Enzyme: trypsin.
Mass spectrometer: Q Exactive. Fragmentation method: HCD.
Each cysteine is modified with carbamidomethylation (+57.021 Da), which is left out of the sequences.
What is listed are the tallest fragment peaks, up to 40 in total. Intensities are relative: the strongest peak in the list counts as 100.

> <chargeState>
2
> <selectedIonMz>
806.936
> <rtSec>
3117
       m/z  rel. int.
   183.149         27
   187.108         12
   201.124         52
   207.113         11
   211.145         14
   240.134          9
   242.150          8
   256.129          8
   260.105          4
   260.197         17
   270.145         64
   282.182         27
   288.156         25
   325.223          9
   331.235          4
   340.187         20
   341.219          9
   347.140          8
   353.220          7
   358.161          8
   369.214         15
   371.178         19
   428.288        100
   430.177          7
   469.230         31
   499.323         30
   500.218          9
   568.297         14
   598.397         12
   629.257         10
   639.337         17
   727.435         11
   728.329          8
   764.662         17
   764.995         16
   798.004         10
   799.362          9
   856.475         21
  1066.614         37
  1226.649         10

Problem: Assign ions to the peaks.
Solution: y2+ at 260.197, y3+ at 331.235, y4+ at 428.288, y5+ at 499.323, y6+ at 598.397, y7+ at 727.435, y8+ at 856.475, y10+ at 1066.614, y11+ at 1226.649, b2+ at 201.124, b3+ at 288.156, b3-H2O+ at 270.145, b4-H2O+ at 369.214, internal PI-CO at 183.149, internal VS at 187.108, internal PI at 211.145, internal APA at 240.134, internal VC at 260.105, internal PAI at 282.182, internal PIE at 340.187, internal SVC at 347.140, internal APAI at 353.220, internal EEV at 358.161, internal CPI at 371.178, internal PIEE at 469.230, internal CPIE at 500.218, internal PIEEV at 568.297, internal PIEEVA at 639.337

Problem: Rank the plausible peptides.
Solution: TVSVCPIEEVAPAIK
Assignment confidence: secure, 99%

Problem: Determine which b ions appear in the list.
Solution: b2 and b3.

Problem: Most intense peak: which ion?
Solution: m/z 428.288 corresponds to y4+, i.e. the last 4 residues (PAIK), charge 1+.

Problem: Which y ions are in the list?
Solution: y2, y3, y4, y5, y6, y7, y8, y10 and y11.

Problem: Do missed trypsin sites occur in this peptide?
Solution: No missed sites.